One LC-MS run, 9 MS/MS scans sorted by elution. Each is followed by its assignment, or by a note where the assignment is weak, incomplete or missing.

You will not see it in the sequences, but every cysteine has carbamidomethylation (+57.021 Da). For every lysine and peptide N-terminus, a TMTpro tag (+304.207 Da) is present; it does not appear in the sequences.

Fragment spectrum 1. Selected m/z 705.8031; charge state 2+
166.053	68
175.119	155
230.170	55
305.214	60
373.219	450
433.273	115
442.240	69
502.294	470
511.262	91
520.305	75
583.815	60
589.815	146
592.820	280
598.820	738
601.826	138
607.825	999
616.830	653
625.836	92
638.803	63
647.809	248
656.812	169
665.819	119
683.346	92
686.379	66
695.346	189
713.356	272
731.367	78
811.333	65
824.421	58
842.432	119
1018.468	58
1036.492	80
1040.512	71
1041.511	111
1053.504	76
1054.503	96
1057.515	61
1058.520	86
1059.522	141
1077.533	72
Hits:
* QS[+79.9663]PSSS[+79.9663]PTR 95%
What each peak is:
166.053	68	?
175.119	155	y1
230.170	55	?
305.214	60	intact tag
373.219	450	y3
433.273	115	b1
442.240	69	y4-H3PO4
502.294	470	b2-H3PO4
511.262	91	?
520.305	75	?
583.815	60	?
589.815	146	?
592.820	280	?
598.820	738	?
601.826	138	?
607.825	999	?
616.830	653	?
625.836	92	?
638.803	63	?
647.809	248	?
656.812	169	precursor-H3PO4++
665.819	119	?
683.346	92	?
686.379	66	b4-H3PO4
695.346	189	?
713.356	272	y7-H3PO4
731.367	78	?
811.333	65	y7
824.421	58	?
842.432	119	?
1018.468	58	?
1036.492	80	?
1040.512	71	?
1041.511	111	?
1053.504	76	?
1054.503	96	?
1057.515	61	?
1058.520	86	?
1059.522	141	?
1077.533	72	?

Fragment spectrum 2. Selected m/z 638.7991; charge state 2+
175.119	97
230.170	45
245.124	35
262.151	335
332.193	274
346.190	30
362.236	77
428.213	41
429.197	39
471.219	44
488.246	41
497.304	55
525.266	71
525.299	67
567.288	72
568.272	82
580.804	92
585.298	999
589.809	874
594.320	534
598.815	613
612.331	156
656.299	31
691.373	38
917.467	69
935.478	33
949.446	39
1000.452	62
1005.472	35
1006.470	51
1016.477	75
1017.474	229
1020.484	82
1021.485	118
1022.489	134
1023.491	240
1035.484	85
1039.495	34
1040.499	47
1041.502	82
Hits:
* GYS[+79.9663]PPESR 99%
What each peak is:
175.119	97	y1
230.170	45	?
245.124	35	y2-NH3
262.151	335	y2
332.193	274	?
346.190	30	?
362.236	77	b1
428.213	41	?
429.197	39	?
471.219	44	y4-NH3
488.246	41	y4
497.304	55	a2
525.266	71	?
525.299	67	b2
567.288	72	y5-H2O
568.272	82	y5-NH3
580.804	92	?
585.298	999	y5
589.809	874	precursor-H3PO4++
594.320	534	b3-H3PO4
598.815	613	?
612.331	156	?
656.299	31	?
691.373	38	b4-H3PO4
917.467	69	b6-H3PO4
935.478	33	?
949.446	39	?
1000.452	62	?
1005.472	35	?
1006.470	51	?
1016.477	75	?
1017.474	229	?
1020.484	82	?
1021.485	118	?
1022.489	134	?
1023.491	240	?
1035.484	85	?
1039.495	34	?
1040.499	47	?
1041.502	82	?

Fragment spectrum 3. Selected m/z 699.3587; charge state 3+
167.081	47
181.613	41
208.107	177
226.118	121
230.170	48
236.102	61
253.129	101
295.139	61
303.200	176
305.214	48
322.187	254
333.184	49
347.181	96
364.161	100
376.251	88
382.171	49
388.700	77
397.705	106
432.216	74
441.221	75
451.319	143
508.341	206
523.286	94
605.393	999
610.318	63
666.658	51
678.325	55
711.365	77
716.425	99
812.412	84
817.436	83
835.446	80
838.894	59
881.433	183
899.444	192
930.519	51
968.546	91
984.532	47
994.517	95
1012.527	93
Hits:
* AM[+15.9949]STTSISS[+79.9663]PQPGK 80%
* AM[+15.9949]STTSIS[+79.9663]SPQPGK 15%
What each peak is, assuming the first:
167.081	47	?
181.613	41	?
208.107	177	?
226.118	121	int PQ
230.170	48	?
236.102	61	?
253.129	101	?
295.139	61	?
303.200	176	y3++
305.214	48	intact tag
322.187	254	?
333.184	49	?
347.181	96	?
364.161	100	?
376.251	88	b1
382.171	49	?
388.700	77	?
397.705	106	?
432.216	74	?
441.221	75	?
451.319	143	y1
508.341	206	y2
523.286	94	b2
605.393	999	y3
610.318	63	b3
666.658	51	?
678.325	55	?
711.365	77	b4
716.425	99	y4-NH3
812.412	84	b5
817.436	83	?
835.446	80	b6-CH4SO
838.894	59	?
881.433	183	b6-H2O
899.444	192	b6
930.519	51	?
968.546	91	?
984.532	47	a7
994.517	95	b7-H2O
1012.527	93	b7

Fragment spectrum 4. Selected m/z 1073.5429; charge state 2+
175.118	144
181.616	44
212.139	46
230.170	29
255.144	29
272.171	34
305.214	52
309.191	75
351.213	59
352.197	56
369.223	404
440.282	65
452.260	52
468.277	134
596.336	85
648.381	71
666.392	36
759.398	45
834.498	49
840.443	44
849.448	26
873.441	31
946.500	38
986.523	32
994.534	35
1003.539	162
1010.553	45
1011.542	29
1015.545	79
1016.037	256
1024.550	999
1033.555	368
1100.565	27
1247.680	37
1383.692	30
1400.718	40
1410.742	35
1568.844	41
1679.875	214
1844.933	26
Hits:
* YQYGGLNSGRPVT[+79.9663]PPR 99%
What each peak is:
175.118	144	y1
181.616	44	?
212.139	46	?
230.170	29	?
255.144	29	y2-NH3
272.171	34	y2
305.214	52	intact tag
309.191	75	?
351.213	59	y3-H2O
352.197	56	y3-NH3
369.223	404	y3
440.282	65	a1
452.260	52	y4-H3PO4
468.277	134	b1
596.336	85	b2
648.381	71	y6-H3PO4
666.392	36	?
759.398	45	b3
834.498	49	?
840.443	44	b13-H3PO4++
849.448	26	?
873.441	31	b5
946.500	38	?
986.523	32	b6
994.534	35	?
1003.539	162	?
1010.553	45	?
1011.542	29	?
1015.545	79	?
1016.037	256	?
1024.550	999	precursor-H3PO4++
1033.555	368	?
1100.565	27	b7
1247.680	37	?
1383.692	30	b10-NH3
1400.718	40	b10
1410.742	35	?
1568.844	41	?
1679.875	214	b13-H3PO4
1844.933	26	?

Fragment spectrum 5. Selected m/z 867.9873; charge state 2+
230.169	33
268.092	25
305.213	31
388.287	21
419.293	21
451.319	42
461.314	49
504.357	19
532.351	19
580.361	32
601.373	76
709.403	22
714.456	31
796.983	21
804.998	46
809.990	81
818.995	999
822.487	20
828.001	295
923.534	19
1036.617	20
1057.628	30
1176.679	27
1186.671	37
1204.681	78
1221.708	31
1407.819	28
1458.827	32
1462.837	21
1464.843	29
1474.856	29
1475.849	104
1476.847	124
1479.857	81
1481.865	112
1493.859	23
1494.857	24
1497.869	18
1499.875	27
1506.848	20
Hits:
* RAS[+79.9663]LTLEEK 99%
What each peak is:
230.169	33	?
268.092	25	?
305.213	31	intact tag
388.287	21	?
419.293	21	?
451.319	42	y1
461.314	49	b1
504.357	19	a2
532.351	19	b2
580.361	32	y2
601.373	76	b3-H3PO4
709.403	22	y3
714.456	31	b4-H3PO4
796.983	21	?
804.998	46	?
809.990	81	?
818.995	999	precursor-H3PO4++
822.487	20	y4
828.001	295	?
923.534	19	y5
1036.617	20	y6
1057.628	30	b7-H3PO4
1176.679	27	y8-H3PO4
1186.671	37	b8-H3PO4
1204.681	78	?
1221.708	31	?
1407.819	28	?
1458.827	32	?
1462.837	21	?
1464.843	29	?
1474.856	29	?
1475.849	104	?
1476.847	124	?
1479.857	81	?
1481.865	112	?
1493.859	23	?
1494.857	24	?
1497.869	18	?
1499.875	27	?
1506.848	20	?

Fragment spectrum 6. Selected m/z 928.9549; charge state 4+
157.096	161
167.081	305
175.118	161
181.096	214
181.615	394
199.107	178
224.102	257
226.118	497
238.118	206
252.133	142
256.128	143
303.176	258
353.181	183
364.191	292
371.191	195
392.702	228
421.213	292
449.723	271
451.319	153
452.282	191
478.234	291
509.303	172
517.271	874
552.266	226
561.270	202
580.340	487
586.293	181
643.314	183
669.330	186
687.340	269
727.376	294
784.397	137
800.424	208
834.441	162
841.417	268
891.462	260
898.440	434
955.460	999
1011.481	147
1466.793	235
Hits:
* FGAM[+15.9949]GGGGPSAAGGGTPQPTATPTLNQLLTS[+79.9663]PSSAR 90%
What each peak is:
157.096	161	?
167.081	305	?
175.118	161	y1
181.096	214	int TP-H2O
181.615	394	?
199.107	178	int TP
224.102	257	?
226.118	497	int PQ
238.118	206	int PSA-H2O
252.133	142	?
256.128	143	int PSA
303.176	258	?
353.181	183	?
364.191	292	?
371.191	195	int PTAT
392.702	228	?
421.213	292	?
449.723	271	?
451.319	153	?
452.282	191	b1
478.234	291	?
509.303	172	b2
517.271	874	y5
552.266	226	?
561.270	202	y10-H2O++
580.340	487	b3
586.293	181	y6-H3PO4
643.314	183	?
669.330	186	?
687.340	269	y7-H3PO4
727.376	294	b4
784.397	137	b5
800.424	208	y8-H3PO4
834.441	162	b7-CH4SO
841.417	268	b6
891.462	260	b8-CH4SO
898.440	434	b7
955.460	999	b8
1011.481	147	y9
1466.793	235	y14-H3PO4

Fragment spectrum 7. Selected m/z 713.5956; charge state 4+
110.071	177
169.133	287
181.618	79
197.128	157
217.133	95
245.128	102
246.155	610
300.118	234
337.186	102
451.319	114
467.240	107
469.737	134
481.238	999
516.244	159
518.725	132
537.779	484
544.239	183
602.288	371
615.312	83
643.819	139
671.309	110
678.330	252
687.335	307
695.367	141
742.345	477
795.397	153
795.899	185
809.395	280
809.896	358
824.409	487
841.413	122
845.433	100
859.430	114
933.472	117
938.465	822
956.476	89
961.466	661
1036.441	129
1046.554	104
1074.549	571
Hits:
* FNEEHIPDSPFVVPVAS[+79.9663]PSGDAR 99%
What each peak is:
110.071	177	imm. H
169.133	287	int VP-CO
181.618	79	?
197.128	157	int VP
217.133	95	int PF-CO
245.128	102	int PF
246.155	610	y2
300.118	234	int PDS
337.186	102	?
451.319	114	?
467.240	107	?
469.737	134	y10-H3PO4++
481.238	999	b5++
516.244	159	?
518.725	132	y10++
537.779	484	b6++
544.239	183	int PDSPF
602.288	371	y6
615.312	83	?
643.819	139	b8++
671.309	110	y7-H3PO4
678.330	252	?
687.335	307	b9++
695.367	141	b3
742.345	477	y8-H3PO4
795.397	153	?
795.899	185	?
809.395	280	b11++
809.896	358	b11++ M+1
824.409	487	b4
841.413	122	y9-H3PO4
845.433	100	?
859.430	114	?
933.472	117	a5
938.465	822	y10-H3PO4
956.476	89	?
961.466	661	b5
1036.441	129	y10
1046.554	104	a6
1074.549	571	b6

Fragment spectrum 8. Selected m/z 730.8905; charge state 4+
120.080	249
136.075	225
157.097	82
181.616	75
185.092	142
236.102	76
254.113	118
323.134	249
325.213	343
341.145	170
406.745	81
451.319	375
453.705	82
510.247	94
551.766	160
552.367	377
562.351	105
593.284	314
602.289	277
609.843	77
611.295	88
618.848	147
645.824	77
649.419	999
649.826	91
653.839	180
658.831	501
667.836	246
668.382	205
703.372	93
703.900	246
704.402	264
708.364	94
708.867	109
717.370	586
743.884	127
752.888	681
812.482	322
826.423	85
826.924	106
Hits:
* RYS[+79.9663]DLTTLVAFPSSSVYPTK 90%
What each peak is:
120.080	249	imm. F
136.075	225	imm. Y
157.097	82	int PS-CO
181.616	75	?
185.092	142	int PS
236.102	76	?
254.113	118	?
323.134	249	?
325.213	343	y3++
341.145	170	?
406.745	81	y4++
451.319	375	y1
453.705	82	b4++
510.247	94	b5++
551.766	160	b6-H2O++
552.367	377	y2
562.351	105	?
593.284	314	?
602.289	277	b7-H2O++
609.843	77	?
611.295	88	b7++
618.848	147	b8-H3PO4++
645.824	77	?
649.419	999	y3
649.826	91	?
653.839	180	?
658.831	501	b8-H2O++
667.836	246	b8++
668.382	205	b9-H3PO4++
703.372	93	?
703.900	246	b10-H3PO4++
704.402	264	b10-H3PO4++ M+1
708.364	94	b9-H2O++
708.867	109	b9-H2O++ M+1
717.370	586	b9++
743.884	127	b10-H2O++
752.888	681	b10++
812.482	322	y4
826.423	85	b11++
826.924	106	b11++ M+1

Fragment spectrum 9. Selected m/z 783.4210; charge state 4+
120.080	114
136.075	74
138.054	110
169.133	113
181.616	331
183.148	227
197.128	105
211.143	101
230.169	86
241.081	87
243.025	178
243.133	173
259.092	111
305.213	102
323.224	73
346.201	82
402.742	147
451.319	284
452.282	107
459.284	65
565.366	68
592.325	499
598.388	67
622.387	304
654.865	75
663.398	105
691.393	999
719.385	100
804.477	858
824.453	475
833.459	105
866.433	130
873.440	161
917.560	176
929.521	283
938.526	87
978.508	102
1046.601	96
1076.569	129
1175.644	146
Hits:
* GTEVLLEEPLPLETARES[+79.9663]PSFK 65%
* GTEVLLEEPLPLETARESPS[+79.9663]FK 25%
* GTEVLLEEPLPLET[+79.9663]ARESPSFK 10%
What each peak is, assuming the first:
120.080	114	imm. F
136.075	74	?
138.054	110	?
169.133	113	?
181.616	331	?
183.148	227	int PL-CO
197.128	105	?
211.143	101	int PL
230.169	86	?
241.081	87	int EE-H2O
243.025	178	?
243.133	173	int LE
259.092	111	int EE
305.213	102	intact tag
323.224	73	?
346.201	82	?
402.742	147	?
451.319	284	y1
452.282	107	?
459.284	65	?
565.366	68	?
592.325	499	b3
598.388	67	y2
622.387	304	?
654.865	75	y9-H3PO4++
663.398	105	a4
691.393	999	b4
719.385	100	y10-H3PO4++
804.477	858	b5
824.453	475	y12-H3PO4++
833.459	105	?
866.433	130	?
873.440	161	y12++
917.560	176	b6
929.521	283	y14-H3PO4++
938.526	87	?
978.508	102	y14++
1046.601	96	b7
1076.569	129	?
1175.644	146	b8

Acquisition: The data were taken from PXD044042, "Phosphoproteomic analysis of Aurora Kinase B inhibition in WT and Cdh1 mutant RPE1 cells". The biological material was derived from Homo sapiens. The sample: strain: RPE1; material: cells; tmt mix: wild type and Cdh1 mutant, barasertib and untreated. Cleavage enzyme: trypsin. Measured on Orbitrap Eclipse (HCD).